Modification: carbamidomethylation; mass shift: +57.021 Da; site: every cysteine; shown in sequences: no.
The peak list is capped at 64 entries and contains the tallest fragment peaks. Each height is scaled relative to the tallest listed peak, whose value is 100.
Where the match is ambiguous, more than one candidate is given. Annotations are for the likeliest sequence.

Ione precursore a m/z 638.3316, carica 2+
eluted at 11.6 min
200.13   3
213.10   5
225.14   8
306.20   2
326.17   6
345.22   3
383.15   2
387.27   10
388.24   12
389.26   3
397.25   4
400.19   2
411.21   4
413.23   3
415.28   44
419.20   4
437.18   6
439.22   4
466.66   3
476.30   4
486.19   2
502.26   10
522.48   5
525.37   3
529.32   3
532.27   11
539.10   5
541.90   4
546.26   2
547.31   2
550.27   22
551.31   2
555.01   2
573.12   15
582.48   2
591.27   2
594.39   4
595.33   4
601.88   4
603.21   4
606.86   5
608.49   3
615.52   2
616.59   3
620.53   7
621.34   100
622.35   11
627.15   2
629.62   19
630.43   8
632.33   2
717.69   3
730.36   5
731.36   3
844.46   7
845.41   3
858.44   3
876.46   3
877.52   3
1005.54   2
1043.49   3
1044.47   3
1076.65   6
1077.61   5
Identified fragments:
ion	m/z
y5	546.26
y8	876.46
y9	1005.54
y10	1076.65
b2	200.13
b7	730.36
b10	1043.49
b11^2+	573.12
y5-17	529.32
b4-17	383.15
parent-18^2+	629.62
b7 13C	731.36
y10 13C	1077.61
Candidate: AQAESKDQGKTL
Conf.: 99%
Alternatives: -
PTMs: none; Intensity explained: 16%; Bond coverage: 6 of 11; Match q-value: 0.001; Protein: 2-aminomuconic semialdehyde dehydrogenase (ALDH8A1, Q9H2A2); Protein's organism: Homo sapiens; Neutral mass: 1274.649 Da; Order not shown by the fragments: A1-Q2, S5-D7, Q8-K10

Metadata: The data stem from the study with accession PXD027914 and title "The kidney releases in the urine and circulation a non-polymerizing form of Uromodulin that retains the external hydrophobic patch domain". This sample is of Homo sapiens origin. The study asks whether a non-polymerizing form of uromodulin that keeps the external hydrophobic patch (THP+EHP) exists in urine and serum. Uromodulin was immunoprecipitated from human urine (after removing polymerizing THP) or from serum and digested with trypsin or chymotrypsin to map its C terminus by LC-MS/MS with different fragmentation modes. The sample: method: Orbitrap Fusion Lumos, chymotrypsin digest, CID. Proteolysis: chymotrypsin. Method used for fragmentation: CID. Low-resolution MS/MS; allow 0.5 m/z on fragment masses.